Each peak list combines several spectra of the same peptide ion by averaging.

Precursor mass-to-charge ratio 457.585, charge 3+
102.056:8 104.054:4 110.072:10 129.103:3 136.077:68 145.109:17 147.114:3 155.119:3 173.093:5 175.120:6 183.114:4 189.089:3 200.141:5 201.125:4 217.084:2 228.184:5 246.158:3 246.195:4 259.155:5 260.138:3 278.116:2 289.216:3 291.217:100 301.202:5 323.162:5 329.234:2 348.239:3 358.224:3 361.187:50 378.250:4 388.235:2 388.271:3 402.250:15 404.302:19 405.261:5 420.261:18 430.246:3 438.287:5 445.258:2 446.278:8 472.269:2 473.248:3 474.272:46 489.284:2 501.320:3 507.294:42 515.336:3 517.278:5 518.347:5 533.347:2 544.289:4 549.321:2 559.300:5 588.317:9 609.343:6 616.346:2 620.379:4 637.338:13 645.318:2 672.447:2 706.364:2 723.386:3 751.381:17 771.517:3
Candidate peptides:
* [iTRAQ4plex]-TDLYNISEK[iTRAQ4plex] [confident]
Theoretical neutral mass: 1369.7333 Da; Cleavages seen: 8 of 8; Order taken from the database: none
Assigned peaks: 102.056 -> imm(E); 136.077 -> imm(Y); 145.109 -> tag ion; 183.114 -> internal-IS-H2O; 189.089 -> internal-SE-CO; 201.125 -> internal-IS; 217.084 -> internal-SE; 246.158 -> b1; 278.116 -> internal-YN; 291.217 -> y1; 361.187 -> b2; 402.250 -> y2-H2O; 420.261 -> y2; 446.278 -> a3; 474.272 -> b3; 489.284 -> y3-H2O; 507.294 -> y3; 609.343 -> a4; 620.379 -> y4; 637.338 -> b4; 723.386 -> a5; 751.381 -> b5

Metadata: This one is from Plasmodium falciparum. Fragmented by HCD.